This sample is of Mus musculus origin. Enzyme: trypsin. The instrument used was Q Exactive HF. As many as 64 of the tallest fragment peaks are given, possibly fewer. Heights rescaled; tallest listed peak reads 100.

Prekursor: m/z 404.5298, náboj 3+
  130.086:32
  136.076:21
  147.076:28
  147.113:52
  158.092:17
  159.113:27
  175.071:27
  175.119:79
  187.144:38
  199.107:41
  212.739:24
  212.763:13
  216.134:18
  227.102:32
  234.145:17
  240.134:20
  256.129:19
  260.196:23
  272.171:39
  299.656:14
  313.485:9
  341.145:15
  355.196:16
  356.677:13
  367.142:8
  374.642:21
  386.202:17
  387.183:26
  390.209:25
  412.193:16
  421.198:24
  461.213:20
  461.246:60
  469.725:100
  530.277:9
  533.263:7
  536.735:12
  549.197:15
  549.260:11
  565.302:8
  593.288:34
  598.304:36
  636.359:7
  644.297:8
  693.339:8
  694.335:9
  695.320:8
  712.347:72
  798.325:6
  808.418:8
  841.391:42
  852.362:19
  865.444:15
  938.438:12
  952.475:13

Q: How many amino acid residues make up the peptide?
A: The peptide has 11 residues.

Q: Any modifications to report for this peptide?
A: No modifications to list.

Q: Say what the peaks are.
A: y1 +R (175.119) | y3 +QS (390.209) | y4 +A (461.246) | y5 +H (598.304) | y5²⁺ (299.656) | y6 +N (712.347) | y6²⁺ (356.677) | y7 +E (841.391) | y7²⁺ (421.198) | y8 +P (938.438) | y8²⁺ (469.725) | y8³⁺ (313.485) | b2 +SS (175.071) | y1-NH3 (158.092) | y6-H2O (694.335) | y6-NH3 (695.320) | y7-H2O²⁺ (412.193) | y8-NH3²⁺ (461.213) | b3-H2O (256.129) | a2 (147.076) | int(PE-CO) (199.107) | int(PE) (227.102) | int(PEN) (341.145)

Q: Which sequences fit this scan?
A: SSVPENHAQSR
Certainty: 99%